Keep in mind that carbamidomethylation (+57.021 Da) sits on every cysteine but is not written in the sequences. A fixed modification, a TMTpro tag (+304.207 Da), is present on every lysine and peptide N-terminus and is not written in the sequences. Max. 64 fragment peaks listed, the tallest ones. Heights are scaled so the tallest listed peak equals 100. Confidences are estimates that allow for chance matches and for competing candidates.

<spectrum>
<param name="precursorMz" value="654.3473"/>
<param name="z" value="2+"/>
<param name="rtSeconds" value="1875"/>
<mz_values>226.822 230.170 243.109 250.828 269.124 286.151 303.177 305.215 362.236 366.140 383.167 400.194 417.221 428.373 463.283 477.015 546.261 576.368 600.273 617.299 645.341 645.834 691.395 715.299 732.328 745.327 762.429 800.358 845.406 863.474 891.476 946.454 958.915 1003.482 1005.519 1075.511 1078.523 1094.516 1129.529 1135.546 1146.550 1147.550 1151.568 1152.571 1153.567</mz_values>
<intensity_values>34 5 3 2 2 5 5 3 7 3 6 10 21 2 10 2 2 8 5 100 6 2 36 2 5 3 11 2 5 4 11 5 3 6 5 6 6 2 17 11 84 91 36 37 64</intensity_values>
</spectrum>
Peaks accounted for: [(303.177, "y2"), (417.221, "y3"), (546.261, "y4"), (617.299, "y5"), (732.328, "y6"), (845.406, "y7"), (946.454, "y8"), (362.236, "b1"), (463.283, "b2"), (576.368, "b3"), (691.395, "b4"), (762.429, "b5"), (891.476, "b6"), (1005.519, "b7"), (286.151, "y2-NH3"), (400.194, "y3-NH3"), (600.273, "y5-NH3"), (715.299, "y6-NH3"), (863.474, "a6"), (645.341, "p-H2O++"), (645.834, "p-NH3++"), (305.215, "intact tag")]
Best match: GTIDAENQR [very high]
Formula: C47[13C]7H91N15[15N]2O20
Precursor error: -0.1 ppm
Share of listed intensity explained: 39%
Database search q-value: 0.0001
Order not fixed by the main ion series: Q8-R9

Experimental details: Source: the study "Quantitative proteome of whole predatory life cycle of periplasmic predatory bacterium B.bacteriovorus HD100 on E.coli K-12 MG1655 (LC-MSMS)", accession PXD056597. Taxon: Bdellovibrio bacteriovorus HD100. Sample details: strain: HD100 and K-12 MG1655; material: cell pellet; genotype: wild type; medium: Ca/HEPES buffer. The digesting enzyme was trypsin. Instrument | Orbitrap Fusion Lumos.